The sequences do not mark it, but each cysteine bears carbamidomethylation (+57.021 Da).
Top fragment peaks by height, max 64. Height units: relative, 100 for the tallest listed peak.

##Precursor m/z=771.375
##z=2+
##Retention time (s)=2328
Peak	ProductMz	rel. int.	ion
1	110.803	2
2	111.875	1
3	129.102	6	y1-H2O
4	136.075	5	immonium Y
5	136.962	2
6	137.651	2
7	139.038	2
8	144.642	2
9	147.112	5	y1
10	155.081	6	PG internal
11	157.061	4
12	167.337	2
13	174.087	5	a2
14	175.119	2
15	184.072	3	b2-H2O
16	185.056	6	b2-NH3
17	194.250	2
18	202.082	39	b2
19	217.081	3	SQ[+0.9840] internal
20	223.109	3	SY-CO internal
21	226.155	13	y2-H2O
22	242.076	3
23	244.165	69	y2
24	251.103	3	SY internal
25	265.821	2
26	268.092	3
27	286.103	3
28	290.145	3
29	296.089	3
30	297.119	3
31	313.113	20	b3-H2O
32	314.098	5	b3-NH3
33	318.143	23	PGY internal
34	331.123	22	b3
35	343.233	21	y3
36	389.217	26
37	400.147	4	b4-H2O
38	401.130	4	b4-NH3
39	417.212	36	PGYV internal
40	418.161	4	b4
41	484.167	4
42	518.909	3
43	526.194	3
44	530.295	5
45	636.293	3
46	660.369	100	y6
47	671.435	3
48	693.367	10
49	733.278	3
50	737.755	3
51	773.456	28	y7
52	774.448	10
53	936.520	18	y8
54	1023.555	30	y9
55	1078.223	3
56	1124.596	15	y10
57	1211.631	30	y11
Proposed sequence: NSQ[+0.9840]STSYLPGYVPK - firm, 99%
PTMs: deamidation on Q3
Elemental formula: C69H104N16O24
Theoretical neutral mass: 1540.7409 Da
Share of listed intensity explained: 82%
Bonds covered: 10 of 13
Protein match: Large ribosomal subunit protein bL21m (MRPL21, Q7Z2W9)
Position in protein: 40-53
Protein's organism: Homo sapiens
Observed mass: 1540.735 Da

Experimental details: Source organism: Homo sapiens. The spectra were recorded with HCD fragmentation.